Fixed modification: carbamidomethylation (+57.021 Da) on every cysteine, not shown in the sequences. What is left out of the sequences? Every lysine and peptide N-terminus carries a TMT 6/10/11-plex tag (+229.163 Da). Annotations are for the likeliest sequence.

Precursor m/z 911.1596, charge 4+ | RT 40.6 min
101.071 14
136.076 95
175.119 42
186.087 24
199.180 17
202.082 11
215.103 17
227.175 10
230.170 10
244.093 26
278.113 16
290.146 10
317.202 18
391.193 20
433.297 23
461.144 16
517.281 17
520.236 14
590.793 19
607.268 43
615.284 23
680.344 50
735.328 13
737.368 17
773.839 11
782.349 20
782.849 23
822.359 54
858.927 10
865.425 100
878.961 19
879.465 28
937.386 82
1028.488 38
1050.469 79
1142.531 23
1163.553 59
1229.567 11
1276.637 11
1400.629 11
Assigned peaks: 175.12 = y1 +R | 290.15 = y2 +D | 391.19 = y3 +T | 520.24 = y4 +E | 607.27 = y5 +S | 735.33 = y6 +Q | 822.36 = y7 +S | 937.39 = y8 +D | 1050.47 = y9 +L | 1163.55 = y10 +I | 1276.64 = y11 +I | 517.28 = b3 +ETG | 680.34 = b4 +Y | 737.37 = b5 +G | 865.43 = b6 +Q | 1028.49 = b7 +Y | 1142.53 = b8 +N | 1229.57 = b9 +S | 1400.63 = b11 +GN | 186.09 = internal GQ | 199.18 = internal II-28 | 202.08 = internal NS | 215.10 = internal DV | 227.18 = internal II | 244.09 = internal DQ | 278.11 = internal YN | 461.14 = internal CNAD | 101.07 = immonium Q | 136.08 = immonium Y | 230.17 = intact tag
Candidate sequences:
#1 ETGYGQYNSGNYCNADVDQIILDSQSETDR, 0.99
Calculated mass: 3640.6063 Da
Precursor mass error: +0.8 ppm
Intensity explained: 83%
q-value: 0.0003
Protein: ABC transporter substrate-binding protein (DQK91_19555, A0A6P1ZEQ2)
Residues: 431-460
Organism: Oceanidesulfovibrio marinus
Measured neutral mass: 3640.609 Da
Order taken from the database: E1-G3, G10-N11, Y12-Q19

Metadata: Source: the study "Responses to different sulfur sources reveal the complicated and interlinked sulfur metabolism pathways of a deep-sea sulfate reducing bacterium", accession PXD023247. Species of origin: Oceanidesulfovibrio marinus. Proteolytic enzyme: trypsin. Acquisition: HCD on Q Exactive Plus.